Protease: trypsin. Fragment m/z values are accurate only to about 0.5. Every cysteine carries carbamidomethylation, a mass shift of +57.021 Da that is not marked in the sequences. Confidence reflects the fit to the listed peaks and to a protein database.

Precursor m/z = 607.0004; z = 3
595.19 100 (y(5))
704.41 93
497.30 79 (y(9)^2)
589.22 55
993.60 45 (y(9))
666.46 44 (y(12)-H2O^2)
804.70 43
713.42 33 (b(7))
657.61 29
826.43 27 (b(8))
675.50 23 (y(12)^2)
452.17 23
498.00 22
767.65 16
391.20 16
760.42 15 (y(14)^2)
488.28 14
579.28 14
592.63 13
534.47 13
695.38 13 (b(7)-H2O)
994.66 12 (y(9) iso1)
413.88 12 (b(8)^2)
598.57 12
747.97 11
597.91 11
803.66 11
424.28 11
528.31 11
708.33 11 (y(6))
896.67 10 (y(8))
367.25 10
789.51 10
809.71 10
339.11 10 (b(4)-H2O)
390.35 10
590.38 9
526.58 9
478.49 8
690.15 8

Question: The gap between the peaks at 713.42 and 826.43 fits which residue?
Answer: The interval measures 113.01 and matches leucine or isoleucine (L/I), residue mass 113.08.

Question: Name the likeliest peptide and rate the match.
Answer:
#1 EAVGIQDLPSTLYTALK (99%)

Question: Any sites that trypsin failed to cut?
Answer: No, none.

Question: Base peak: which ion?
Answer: The identity of the m/z 595.19 peak is y(5): the last 5 residues (YTALK), charge 1+.